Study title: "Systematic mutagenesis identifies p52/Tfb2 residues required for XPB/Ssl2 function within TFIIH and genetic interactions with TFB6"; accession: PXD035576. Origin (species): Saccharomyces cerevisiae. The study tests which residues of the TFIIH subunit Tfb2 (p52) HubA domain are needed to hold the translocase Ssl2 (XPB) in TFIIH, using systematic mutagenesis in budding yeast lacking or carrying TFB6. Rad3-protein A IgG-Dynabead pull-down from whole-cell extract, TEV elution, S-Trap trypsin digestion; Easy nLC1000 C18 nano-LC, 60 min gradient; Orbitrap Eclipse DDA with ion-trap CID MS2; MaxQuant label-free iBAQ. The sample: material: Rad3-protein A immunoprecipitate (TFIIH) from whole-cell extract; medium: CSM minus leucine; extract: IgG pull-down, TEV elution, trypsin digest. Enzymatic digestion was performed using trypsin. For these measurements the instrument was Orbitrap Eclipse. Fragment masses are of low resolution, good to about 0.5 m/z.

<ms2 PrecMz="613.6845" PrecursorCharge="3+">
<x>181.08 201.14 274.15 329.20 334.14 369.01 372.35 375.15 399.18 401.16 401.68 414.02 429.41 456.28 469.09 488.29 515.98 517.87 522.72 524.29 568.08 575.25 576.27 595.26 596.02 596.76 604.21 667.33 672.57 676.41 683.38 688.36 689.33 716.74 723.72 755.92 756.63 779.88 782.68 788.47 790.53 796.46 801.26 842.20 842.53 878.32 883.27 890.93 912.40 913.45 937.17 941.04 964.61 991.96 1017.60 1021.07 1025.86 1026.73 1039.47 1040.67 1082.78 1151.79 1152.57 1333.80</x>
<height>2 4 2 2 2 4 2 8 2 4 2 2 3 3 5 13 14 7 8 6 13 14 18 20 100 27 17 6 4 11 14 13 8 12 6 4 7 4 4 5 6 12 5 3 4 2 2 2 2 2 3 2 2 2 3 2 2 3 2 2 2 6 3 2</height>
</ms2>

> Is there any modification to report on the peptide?
No, none.

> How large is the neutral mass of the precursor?
Subtract 1.00728 from the m/z and multiply the result by 3: 1838.032 Da.

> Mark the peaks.
329.20 b3+ | 375.15 y3+ | 488.29 y4+ | 575.25 y5+ | 576.27 b10++ | 667.33 b12-H2O++ | 676.41 b12++ | 683.38 b6+ | 688.36 y6+ | 755.92 y13++ | 796.46 b7+ | 1333.80 b12-H2O+

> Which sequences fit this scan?
DNVQLLINQLLSLPMK
Assignment confidence: firm
Next best: -